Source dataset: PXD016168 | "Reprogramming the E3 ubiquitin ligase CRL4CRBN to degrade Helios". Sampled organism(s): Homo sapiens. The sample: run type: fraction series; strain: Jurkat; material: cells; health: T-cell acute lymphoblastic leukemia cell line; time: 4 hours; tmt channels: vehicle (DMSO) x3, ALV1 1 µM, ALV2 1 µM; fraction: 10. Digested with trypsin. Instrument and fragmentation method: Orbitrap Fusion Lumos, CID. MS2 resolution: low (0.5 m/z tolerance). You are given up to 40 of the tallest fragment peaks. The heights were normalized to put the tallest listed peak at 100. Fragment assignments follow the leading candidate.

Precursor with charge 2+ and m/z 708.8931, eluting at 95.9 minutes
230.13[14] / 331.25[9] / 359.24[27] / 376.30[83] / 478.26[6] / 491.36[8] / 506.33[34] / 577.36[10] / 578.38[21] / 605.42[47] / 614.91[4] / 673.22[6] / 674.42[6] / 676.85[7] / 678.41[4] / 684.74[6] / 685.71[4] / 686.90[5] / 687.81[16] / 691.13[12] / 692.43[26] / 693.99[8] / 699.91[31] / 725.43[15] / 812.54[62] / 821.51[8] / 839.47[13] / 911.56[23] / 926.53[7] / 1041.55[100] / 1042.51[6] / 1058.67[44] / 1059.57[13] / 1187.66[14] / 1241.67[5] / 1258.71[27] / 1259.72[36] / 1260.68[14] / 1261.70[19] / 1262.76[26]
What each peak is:
1041.55	b7+
376.30	y1+
812.54	y5+
605.42	b3+
1058.67	y7+
506.33	b2+
699.91	precursor-H2O++
359.24	b1+
692.43	b4+
911.56	y6+
578.38	y3+
725.43	y4+
1059.57	y7+ isotope
839.47	b5+
577.36	a3+
331.25	a1+
491.36	y2+
821.51	b5-H2O+
926.53	b6+
1042.51	b7+ isotope
478.26	a2+
Ranking: {"[+229.1629]-EFVSFSDK[+229.1629]": "high"}
Modifications: a TMT 6/10/11-plex tag on the N-terminus and a TMT 6/10/11-plex tag on K8
Molecular formula: C60[13C]8H103N11[15N]2O19
Calculated monoisotopic mass: 1415.7702 Da
Explained intensity: 72%
Bond coverage: 7 of 7
Source protein: Nesprin-2 (SYNE2, Q8WXH0)
Residues: 2271-2278
Taxon: Homo sapiens
Residues whose order the peaks leave open: none